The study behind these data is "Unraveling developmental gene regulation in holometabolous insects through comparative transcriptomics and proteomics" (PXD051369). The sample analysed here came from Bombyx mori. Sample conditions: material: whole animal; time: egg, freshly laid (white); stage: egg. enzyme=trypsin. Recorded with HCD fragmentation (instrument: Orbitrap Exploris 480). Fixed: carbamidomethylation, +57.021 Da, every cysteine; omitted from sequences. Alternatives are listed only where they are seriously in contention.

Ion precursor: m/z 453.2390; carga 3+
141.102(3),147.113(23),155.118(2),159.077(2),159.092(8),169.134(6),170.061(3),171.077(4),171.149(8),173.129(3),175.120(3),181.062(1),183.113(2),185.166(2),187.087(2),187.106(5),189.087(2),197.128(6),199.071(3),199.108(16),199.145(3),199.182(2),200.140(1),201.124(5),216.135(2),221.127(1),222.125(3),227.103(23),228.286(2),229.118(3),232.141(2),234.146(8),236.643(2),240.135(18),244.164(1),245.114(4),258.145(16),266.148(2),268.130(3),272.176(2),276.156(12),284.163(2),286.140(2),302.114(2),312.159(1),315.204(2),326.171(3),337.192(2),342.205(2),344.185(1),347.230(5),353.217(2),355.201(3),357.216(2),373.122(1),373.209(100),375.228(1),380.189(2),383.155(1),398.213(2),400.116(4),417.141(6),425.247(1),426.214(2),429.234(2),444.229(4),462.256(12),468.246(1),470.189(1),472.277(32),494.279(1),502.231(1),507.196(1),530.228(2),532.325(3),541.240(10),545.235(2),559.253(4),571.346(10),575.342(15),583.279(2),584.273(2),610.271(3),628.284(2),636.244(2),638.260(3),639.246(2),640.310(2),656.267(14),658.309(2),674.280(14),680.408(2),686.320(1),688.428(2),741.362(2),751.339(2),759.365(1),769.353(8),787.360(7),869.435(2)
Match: EKWN[Deamidated]DLVVPEK
Confidence: almost certain
Modified residues: deamidation on N4
Mass error: +1.9 ppm
Explained intensity: 69%
Bond coverage: 9 of 10
Observed mass: 1356.695 Da
Peak labels: {"y1": 147.113, "immonium W": 159.092, "internal VP-CO": 169.134, "internal VV-CO": 171.149, "y3++": 187.106, "internal VP": 197.128, "internal PE-CO": 199.108, "internal VV": 199.145, "internal DL-CO": 201.124, "internal PE": 227.103, "internal DL": 229.118, "y4++": 236.643, "b2-H2O": 240.135, "b2": 258.145, "y2": 276.156, "internal WN[Deamidated]": 302.114, "internal VPE": 326.171, "y3-H2O": 355.201, "y3": 373.209, "internal WN[Deamidated]D": 417.141, "b3-H2O": 426.214, "b3": 444.229, "y4": 472.277, "internal WN[Deamidated]DL": 530.228, "b4-H2O": 541.240, "internal KWN[Deamidated]D": 545.235, "b4": 559.253, "y5": 571.346, "b5-H2O": 656.267, "b5": 674.280, "a6": 759.365, "b6-H2O": 769.353, "b6": 787.360}